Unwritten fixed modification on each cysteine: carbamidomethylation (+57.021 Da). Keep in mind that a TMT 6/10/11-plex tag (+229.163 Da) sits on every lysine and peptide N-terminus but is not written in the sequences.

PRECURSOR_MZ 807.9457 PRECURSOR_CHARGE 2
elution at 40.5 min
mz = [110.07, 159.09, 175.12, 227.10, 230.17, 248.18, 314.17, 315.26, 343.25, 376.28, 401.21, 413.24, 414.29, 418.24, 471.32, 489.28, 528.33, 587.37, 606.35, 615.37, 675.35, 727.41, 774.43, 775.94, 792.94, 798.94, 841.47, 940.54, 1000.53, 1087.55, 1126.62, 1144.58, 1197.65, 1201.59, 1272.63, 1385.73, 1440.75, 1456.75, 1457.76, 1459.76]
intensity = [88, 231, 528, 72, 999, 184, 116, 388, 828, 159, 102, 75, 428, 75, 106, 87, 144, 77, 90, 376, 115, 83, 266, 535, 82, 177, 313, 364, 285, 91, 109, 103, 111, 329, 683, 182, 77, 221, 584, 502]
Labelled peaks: imm. W at 159.09, y1 at 175.12, internal PE at 227.10, intact tag at 230.17, a1 at 315.26, b1 at 343.25, y4-NH3 at 401.21, b2 at 414.29, y4 at 418.24, b3 at 471.32, y5 at 489.28, b4 at 528.33, a5 at 587.37, b5 at 615.37, y6 at 675.35, y7 at 774.43, parent-H2O 2+ at 798.94, b7 at 841.47, b8 at 940.54, y9 at 1000.53, y10 at 1087.55, b9 at 1126.62, y11 at 1144.58, b10 at 1197.65, y12 at 1201.59, y13 at 1272.63, b13 at 1440.75
Peptide candidates:
* LAGGSPEVWAGSVR [99%]
PTMs: only the fixed ones
Elemental formula: C69[13C]4H116N19[15N]O21
Error: +2.5 ppm
Matched intensity: 72%
Backbone bonds with an ion: 10 of 13
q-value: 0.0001
Observed mass: 1613.877 Da
Order taken from the database: P6-E7, G11-V13

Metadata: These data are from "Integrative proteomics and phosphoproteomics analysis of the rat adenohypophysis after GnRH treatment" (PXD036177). Organism of origin: Rattus norvegicus. Sample details: material: adenohypophysis; multiplexed conditions: negative control and GnRH (gonadorelin) treated. Enzyme: trypsin. Data were collected with HCD fragmentation on Q Exactive HF.